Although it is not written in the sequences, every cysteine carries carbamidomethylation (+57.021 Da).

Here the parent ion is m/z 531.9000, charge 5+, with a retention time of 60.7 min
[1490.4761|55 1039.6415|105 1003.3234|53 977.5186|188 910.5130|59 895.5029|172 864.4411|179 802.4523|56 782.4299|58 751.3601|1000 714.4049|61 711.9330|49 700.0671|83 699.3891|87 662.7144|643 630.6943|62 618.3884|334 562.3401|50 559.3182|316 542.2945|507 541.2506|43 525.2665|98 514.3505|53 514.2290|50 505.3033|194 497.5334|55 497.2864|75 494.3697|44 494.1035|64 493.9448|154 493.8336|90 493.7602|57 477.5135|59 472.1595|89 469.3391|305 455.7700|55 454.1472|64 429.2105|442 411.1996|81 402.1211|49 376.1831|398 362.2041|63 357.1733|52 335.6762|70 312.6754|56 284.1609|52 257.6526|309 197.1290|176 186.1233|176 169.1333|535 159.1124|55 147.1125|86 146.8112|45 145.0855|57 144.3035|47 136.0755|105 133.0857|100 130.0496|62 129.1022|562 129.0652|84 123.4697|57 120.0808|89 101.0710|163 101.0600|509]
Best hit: GKGGEIQPVSVKVGDKVLLPEYGGTK (confidence 90%)
Chemical formula: C119H199N31O37 | Calculated monoisotopic mass: 2654.4643 Da | Precursor mass error: -0.3 ppm | Bonds covered: 12 of 25 | Protein match: 10 kDa heat shock protein, mitochondrial (HSPE1, P61604) | Order not fixed by the main ion series: G1-K2, G3-E5, P8-V9, S10-V11, K12-V17, P20-E21, G23-T25
Ions assigned: [(751.3601, "y7"), (662.7144, "y19+++"), (129.1022, "y1-H2O"), (169.1333, "int(PV-CO)"), (542.2945, "b6"), (429.2105, "b5"), (376.1831, "y7++"), (977.5186, "y9"), (864.4411, "y8"), (197.1290, "int(PV)"), (186.1233, "b2"), (895.5029, "y17++"), (101.0710, "imm. Q"), (136.0755, "imm. Y"), (525.2665, "y5"), (147.1125, "y1"), (411.1996, "b5-H2O"), (335.6762, "b7++"), (362.2041, "y4"), (802.4523, "y15++"), (357.1733, "int(GGEI)"), (284.1609, "int(PVS)")]

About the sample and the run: The sample material stems from Homo sapiens. Sample conditions: clinical group: acute myeloid leukemia; method: Q Exactive LC-MS/MS. Digestion: trypsin. Spectra were acquired by HCD fragmentation.